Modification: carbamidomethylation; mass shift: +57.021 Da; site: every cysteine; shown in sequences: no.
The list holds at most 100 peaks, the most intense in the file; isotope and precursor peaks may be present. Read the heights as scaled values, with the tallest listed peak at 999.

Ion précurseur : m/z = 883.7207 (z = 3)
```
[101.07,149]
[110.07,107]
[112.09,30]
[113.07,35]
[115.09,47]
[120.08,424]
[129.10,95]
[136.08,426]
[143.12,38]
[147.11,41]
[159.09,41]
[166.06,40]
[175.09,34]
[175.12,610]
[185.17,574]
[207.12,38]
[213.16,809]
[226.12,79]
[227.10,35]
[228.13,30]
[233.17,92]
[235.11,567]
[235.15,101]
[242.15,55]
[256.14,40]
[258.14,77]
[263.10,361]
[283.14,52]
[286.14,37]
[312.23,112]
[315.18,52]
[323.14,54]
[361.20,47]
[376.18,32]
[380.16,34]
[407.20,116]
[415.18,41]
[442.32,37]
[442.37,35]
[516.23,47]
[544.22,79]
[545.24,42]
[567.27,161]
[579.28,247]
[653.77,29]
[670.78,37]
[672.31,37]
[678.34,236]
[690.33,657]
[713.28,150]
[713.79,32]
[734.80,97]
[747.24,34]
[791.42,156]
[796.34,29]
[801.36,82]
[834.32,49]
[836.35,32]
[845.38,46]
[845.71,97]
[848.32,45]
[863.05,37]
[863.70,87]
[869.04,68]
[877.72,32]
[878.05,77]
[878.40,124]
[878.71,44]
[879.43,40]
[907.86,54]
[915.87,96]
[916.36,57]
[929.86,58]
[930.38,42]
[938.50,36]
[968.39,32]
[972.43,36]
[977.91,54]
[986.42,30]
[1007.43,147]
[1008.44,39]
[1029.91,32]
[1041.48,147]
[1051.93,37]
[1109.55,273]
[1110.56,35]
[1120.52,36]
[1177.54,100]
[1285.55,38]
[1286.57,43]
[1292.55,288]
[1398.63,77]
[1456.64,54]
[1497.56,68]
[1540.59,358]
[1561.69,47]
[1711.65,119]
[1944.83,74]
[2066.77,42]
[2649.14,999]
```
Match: DFIQSNYTPYTGDGNFLVSSTER with a calcium ion in place of two protons (+37.947 Da) (unlocalised)
Estimated confidence: tentative
Identified fragments: imm(Q) = 101.07 | imm(R-NH3) = 112.09 | imm(F) = 120.08 | imm(Y) = 136.08 | y1 = 175.12 | a2 = 235.11 | b2 = 263.10 | b3 = 376.18 | y5 = 579.28 | y6 = 678.34 | y7 = 791.42 | y22+++ = 845.38 | y22+++ iso1 = 845.71 | precursor-H2O+++ = 877.72 | precursor-NH3+++ = 878.05 | y8 = 938.50 | y10 = 1109.55 | y10 iso1 = 1110.56 | b13 = 1540.59 | b15 = 1711.65 | y17 = 1944.83 | precursor = 2649.14

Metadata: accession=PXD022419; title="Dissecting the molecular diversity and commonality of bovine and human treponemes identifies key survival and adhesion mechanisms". Conditions of this sample: material: cell pellet. Protease: trypsin. Mass spectrometer used: Q Exactive.